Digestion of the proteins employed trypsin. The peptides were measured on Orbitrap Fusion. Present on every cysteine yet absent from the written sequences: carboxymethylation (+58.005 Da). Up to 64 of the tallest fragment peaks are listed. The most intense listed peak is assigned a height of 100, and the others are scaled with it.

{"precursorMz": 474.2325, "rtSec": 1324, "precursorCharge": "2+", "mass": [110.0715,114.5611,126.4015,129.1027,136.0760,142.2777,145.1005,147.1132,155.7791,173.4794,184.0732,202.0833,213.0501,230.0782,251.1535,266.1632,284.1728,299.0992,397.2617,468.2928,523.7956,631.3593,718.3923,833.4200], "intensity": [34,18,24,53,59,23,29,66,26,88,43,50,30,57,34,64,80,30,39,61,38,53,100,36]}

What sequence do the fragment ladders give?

Since the precursor at m/z 474.2325 has charge 2+, its neutral mass is 946.450 Da.

The y series is read from the C-terminus and starts from water plus a proton (19.018):
y1 147.1132: +128.0954 = K
y2 284.1728: +137.0596 = H
y3 397.2617: +113.0889 = L/I
y4 468.2928: +71.0311 = A
y5 631.3593: +163.0665 = Y
y6 718.3923: +87.0330 = S
y7 833.4200: +115.0277 = D
The last y ion falls 114.04 short of MH+, which corresponds to N

The peptide NDSYALHK is the match, with a theoretical mass of 946.451 Da. The mass differences alone cannot distinguish L from I.

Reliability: 0.99
Peak annotations: [(110.0715, "H immonium"), (129.1027, "y1-H2O"), (136.0760, "Y immonium"), (147.1132, "y1"), (202.0833, "a2"), (213.0501, "b2-NH3"), (230.0782, "b2"), (251.1535, "internal LH"), (266.1632, "y2-H2O"), (284.1728, "y2"), (299.0992, "b3-H2O"), (397.2617, "y3"), (468.2928, "y4"), (631.3593, "y5"), (718.3923, "y6"), (833.4200, "y7")]